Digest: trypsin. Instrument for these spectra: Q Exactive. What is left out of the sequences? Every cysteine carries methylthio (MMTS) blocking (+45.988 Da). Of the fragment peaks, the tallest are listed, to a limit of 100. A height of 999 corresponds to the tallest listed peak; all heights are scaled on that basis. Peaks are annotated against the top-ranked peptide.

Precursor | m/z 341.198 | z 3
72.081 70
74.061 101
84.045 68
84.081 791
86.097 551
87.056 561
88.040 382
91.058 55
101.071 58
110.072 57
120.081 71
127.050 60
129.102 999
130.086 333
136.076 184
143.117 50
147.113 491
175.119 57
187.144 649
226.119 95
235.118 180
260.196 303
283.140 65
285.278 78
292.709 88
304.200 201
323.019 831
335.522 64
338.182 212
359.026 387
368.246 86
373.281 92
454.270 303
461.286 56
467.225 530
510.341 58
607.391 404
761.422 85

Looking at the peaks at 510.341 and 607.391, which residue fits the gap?
The gap comes to 97.050. The residue that fits is proline (P), residue mass 97.053.

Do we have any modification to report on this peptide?
None.

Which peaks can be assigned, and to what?
147.113 [y1 +K], 74.061 [y1²⁺], 260.196 [y2 +L], 373.281 [y3 +L], 187.144 [y3²⁺], 510.341 [y4 +H], 607.391 [y5 +P], 304.200 [y5²⁺], 368.246 [y6²⁺ +K], 454.270 [y8²⁺ +GD], 129.102 [y1-H2O], 130.086 [y1-NH3], 87.056 [a1], 335.522 [p-NH3³⁺], 235.118 [internal-PH], 461.286 [internal-PHLL], 84.081 [immonium K-NH3], 86.097 [immonium L/I], 88.040 [immonium D], 110.072 [immonium H]

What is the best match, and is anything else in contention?
NGDKPHLLK, probability 99%

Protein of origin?
Large ribosomal subunit protein eL6B (RPL6B, P05739), residues 167 to 175.

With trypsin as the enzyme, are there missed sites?
The peptide contains none.